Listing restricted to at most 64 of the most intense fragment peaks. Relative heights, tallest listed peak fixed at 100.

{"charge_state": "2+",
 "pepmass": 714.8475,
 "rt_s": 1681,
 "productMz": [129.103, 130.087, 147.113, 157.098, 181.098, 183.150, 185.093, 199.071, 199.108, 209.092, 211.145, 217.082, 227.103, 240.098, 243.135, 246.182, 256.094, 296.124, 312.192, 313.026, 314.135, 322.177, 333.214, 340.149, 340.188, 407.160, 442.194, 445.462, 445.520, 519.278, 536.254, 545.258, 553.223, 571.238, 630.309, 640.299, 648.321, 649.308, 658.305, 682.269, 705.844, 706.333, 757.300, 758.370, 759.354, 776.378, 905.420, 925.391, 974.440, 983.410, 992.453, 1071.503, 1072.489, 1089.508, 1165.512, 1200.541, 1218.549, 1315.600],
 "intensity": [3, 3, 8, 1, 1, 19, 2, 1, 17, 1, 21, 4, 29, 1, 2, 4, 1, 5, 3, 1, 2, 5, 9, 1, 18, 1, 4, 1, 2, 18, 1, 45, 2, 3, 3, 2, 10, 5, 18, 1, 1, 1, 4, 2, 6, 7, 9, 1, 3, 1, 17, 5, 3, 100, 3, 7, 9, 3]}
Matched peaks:
y1+	147.113
y2+	246.182
y3+	333.214
y5+	519.278
y6+	648.321
y7+	776.378
y8+	905.420
y9+	992.453
y10+	1089.508
y10++	545.258
y11+	1218.549
y12+	1315.600
y12++	658.305
b2+	211.145
b3+	340.188
y1-H2O+	129.103
y1-NH3+	130.087
y6-H2O+	630.309
y7-H2O+	758.370
y7-NH3+	759.354
y9-H2O+	974.440
y10-H2O+	1071.503
y10-NH3+	1072.489
y10-H2O++	536.254
y11-H2O+	1200.541
b3-H2O+	322.177
b11-H2O+	1165.512
a2+	183.150
a3+	312.192
prec-H2O++	705.844
prec-NH3++	706.333
internal PS-CO	157.098
internal PS	185.093
internal SE-H2O	199.071
internal PE-CO	199.108
internal PE-H2O	209.092
internal SE	217.082
internal PE	227.103
internal EPS-H2O	296.124
internal EPS	314.135
internal PSEQ	442.194
internal PSEQE	571.238
Shortlist:
1. LPEPSEQEGESVK | confident, 99%
Calculated mass: 1427.6780 Da
Precursor mass error: +1.7 ppm
Explained intensity: 94%

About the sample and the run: The sample derives from Homo sapiens. The fragments were produced by HCD.